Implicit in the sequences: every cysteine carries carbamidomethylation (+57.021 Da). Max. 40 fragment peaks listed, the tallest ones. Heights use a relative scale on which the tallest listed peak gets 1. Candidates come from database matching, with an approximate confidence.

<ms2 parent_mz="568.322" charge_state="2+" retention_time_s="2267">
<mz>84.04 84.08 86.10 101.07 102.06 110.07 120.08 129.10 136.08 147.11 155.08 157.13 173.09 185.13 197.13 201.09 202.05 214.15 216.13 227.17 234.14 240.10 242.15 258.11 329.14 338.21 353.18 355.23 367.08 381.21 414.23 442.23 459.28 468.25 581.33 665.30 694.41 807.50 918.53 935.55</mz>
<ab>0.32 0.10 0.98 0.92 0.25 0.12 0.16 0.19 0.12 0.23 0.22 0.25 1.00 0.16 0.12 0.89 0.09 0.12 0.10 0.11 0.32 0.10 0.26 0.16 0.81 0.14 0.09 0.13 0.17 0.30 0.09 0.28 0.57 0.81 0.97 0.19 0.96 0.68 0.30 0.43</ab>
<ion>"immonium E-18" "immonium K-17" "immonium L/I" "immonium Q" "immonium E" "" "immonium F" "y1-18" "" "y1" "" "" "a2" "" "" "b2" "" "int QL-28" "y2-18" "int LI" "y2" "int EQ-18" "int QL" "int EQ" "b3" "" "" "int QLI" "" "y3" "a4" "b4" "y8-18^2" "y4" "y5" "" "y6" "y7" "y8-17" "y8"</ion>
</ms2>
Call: AEQLILSFSK, 99%
PTMs: none | Molecular formula: C52H86N12O16 | Calculated monoisotopic mass: 1134.6285 Da | Cleavages seen: 8 of 9 | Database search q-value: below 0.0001 | Source protein: Eukaryotic translation initiation factor 3 subunit M (NEZAVI_LOCUS5702, A0A9P0H456) | Location: 81-90

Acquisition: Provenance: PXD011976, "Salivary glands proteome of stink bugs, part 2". The biological source of the sample is Nezara viridula. Sample details: material: salivary glands; sex and stage: mature female; extract: soluble protein extract, trypsin digest. The enzyme used for digestion was trypsin. Run on Q Exactive Plus.